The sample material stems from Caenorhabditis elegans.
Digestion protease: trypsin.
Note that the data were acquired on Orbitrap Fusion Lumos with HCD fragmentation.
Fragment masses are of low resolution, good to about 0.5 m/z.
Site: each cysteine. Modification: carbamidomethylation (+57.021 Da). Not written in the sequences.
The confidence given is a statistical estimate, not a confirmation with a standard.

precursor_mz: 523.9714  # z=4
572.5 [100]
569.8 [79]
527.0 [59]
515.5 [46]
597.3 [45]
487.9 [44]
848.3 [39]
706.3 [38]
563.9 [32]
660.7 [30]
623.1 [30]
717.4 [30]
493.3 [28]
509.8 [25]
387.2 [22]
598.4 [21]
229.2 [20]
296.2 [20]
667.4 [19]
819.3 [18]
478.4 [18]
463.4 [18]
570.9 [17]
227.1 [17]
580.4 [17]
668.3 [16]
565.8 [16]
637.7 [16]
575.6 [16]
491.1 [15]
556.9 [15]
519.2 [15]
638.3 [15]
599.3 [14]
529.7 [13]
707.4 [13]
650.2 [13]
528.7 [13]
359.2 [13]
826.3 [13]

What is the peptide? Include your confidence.
(-17.03)-QDCYRLMSAHMHMGNMK
Confidence in the match: high, 99%

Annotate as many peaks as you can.
y5+ 580.4, y6+ +H 717.4, y7+ +M 848.3, y8++ +H 493.3, y9++ +A 528.7, y10++ +S 572.5, y11++ +M 638.3, y13+++ +RL 515.5, y14+++ +Y 569.8, b2+ +(-17.03)-QD 227.1, b3+ +C 387.2, b5+ +YR 706.3, b6+ +L 819.3, b8++ +MS 519.2, a3+ or y6++ 359.2, y15+++ or b10++ 623.1, b5+ iso1 707.4

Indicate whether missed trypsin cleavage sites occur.
1, on the C-terminal side of R5.